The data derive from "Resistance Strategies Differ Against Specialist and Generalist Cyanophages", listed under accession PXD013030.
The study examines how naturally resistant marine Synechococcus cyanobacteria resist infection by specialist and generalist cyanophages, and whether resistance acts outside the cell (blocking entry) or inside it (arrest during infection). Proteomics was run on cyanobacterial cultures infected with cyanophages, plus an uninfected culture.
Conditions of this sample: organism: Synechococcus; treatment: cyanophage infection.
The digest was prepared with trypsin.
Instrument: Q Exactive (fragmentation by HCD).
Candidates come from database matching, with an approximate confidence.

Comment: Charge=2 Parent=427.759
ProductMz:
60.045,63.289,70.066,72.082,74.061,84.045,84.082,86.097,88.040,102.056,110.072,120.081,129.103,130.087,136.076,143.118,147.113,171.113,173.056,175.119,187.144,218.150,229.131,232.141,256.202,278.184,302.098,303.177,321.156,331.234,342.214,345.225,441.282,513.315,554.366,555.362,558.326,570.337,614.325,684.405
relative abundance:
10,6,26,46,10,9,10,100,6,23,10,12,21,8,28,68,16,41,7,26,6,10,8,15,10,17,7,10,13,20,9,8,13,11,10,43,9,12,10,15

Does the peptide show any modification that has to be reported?
No.

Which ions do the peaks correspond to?
86.097	imm. L/I
143.118	a2+
72.082	imm. V
555.362	y5+
171.113	b2+
70.066	imm. P
175.119	y1+
102.056	imm. E
278.184	y5++
232.141	y2+
684.405	y6+
441.282	y4-NH3+
84.045	imm. E-H2O
345.225	y3+

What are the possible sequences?
- AVEPLLGR: high, 98%